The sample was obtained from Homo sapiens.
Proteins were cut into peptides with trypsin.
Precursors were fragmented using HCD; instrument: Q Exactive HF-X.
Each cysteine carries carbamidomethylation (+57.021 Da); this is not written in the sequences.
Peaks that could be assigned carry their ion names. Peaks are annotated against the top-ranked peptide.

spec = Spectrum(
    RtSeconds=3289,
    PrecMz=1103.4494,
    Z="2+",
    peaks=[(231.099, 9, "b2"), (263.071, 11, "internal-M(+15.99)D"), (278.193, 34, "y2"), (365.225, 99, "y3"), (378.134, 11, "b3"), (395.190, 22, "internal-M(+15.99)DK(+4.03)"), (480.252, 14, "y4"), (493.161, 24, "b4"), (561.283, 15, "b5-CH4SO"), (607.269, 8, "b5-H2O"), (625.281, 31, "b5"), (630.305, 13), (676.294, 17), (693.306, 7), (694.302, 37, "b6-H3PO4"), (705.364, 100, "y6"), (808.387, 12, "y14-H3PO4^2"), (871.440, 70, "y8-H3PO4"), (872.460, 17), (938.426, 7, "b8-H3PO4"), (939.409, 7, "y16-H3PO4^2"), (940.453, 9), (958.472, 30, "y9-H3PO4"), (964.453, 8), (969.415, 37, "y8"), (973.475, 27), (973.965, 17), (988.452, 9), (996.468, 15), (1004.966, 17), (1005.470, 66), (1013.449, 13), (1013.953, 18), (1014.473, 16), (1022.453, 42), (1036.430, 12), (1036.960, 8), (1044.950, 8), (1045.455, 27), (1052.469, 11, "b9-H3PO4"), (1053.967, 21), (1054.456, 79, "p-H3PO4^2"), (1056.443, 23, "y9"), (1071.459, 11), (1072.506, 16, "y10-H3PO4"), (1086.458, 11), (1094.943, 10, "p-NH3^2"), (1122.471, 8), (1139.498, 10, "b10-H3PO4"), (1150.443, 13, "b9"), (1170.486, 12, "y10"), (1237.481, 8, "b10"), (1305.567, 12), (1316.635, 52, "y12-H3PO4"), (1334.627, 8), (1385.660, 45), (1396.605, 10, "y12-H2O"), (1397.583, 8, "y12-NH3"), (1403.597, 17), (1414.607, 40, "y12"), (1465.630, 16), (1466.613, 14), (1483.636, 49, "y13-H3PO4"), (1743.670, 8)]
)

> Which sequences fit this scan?
TEM(+15.99)DK(+4.03)S(+79.97)PFNSPS(+79.97)PQDSPR(+6.02)
Match confidence: 0.99

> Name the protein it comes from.
Nuclear factor 1 C-type (NFIC, P08651), residues 328 to 345.

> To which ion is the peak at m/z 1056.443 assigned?
m/z 1056.443 is labelled y9, which refers to the last 9 residues (SPSPQDSPR), charge 1+.